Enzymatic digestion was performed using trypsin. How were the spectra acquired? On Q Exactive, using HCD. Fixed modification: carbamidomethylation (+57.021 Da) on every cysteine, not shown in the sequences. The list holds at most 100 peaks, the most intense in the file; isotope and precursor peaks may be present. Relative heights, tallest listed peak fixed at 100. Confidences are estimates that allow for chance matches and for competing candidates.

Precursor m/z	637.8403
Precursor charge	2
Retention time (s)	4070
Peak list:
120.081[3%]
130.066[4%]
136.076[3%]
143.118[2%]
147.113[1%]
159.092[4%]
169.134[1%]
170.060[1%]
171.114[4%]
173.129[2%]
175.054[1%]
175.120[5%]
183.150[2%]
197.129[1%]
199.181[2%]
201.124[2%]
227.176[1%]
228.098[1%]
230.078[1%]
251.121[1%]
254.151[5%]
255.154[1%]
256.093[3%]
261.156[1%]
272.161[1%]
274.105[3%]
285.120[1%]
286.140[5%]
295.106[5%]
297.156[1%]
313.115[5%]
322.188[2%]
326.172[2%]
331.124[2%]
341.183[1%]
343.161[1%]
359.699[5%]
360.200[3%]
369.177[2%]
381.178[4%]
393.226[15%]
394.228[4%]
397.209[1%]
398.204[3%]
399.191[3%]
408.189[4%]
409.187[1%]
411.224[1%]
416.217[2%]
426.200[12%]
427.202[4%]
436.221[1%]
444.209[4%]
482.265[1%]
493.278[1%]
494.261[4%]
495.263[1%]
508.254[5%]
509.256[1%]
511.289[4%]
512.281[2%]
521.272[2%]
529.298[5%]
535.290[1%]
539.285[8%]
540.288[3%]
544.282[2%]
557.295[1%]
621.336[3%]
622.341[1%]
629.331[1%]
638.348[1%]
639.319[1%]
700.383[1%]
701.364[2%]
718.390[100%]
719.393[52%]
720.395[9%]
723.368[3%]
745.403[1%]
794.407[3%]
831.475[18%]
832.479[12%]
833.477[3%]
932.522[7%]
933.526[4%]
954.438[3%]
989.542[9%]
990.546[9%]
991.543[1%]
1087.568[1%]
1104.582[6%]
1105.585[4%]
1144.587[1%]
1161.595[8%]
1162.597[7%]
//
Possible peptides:
#1 LGDGTLPLDAFR (99%)
Theoretical neutral mass: 1273.6667 Da
Share of listed intensity explained: 81%
Bond coverage: 11 of 11
Observed mass: 1273.666 Da
Interpreted peaks: F immonium at 120.081 | a2 at 143.118 | b2 at 171.114 | y1 at 175.120 | int. GDG at 230.078 | int. GTL-H2O at 254.151 | int. GTL-H2O 13C at 255.154 | int. DGT-H2O at 256.093 | int. GTL at 272.161 | int. DGT at 274.105 | b3 at 286.140 | y2 at 322.188 | int. PLD at 326.172 | int. GDGT at 331.124 | b4 at 343.161 | y6 2+ at 359.699 | y6 2+ 13C at 360.200 | y3 at 393.226 | y3 13C at 394.228 | int. PLDA at 397.209 | a5 at 416.217 | b5-H2O at 426.200 | b5-H2O 13C at 427.202 | b5 at 444.209 | y4 at 508.254 | y4 13C at 509.256 | a6 at 529.298 | b6-H2O at 539.285 | b6-H2O 13C at 540.288 | y10-NH3 2+ at 544.282 | b6 at 557.295 | y5 at 621.336 | y5 13C at 622.341 | precursor-NH3 2+ at 629.331 | y6-H2O at 700.383 | y6-NH3 at 701.364 | y6 at 718.390 | y6 13C at 719.393 | y6 13C2 at 720.395 | y7 at 831.475 | y7 13C at 832.479 | y7 13C2 at 833.477 | y8 at 932.522 | y8 13C at 933.526 | y9 at 989.542 | y9 13C at 990.546 | y9 13C2 at 991.543 | y10 at 1104.582 | y10 13C at 1105.585 | y11 at 1161.595 | y11 13C at 1162.597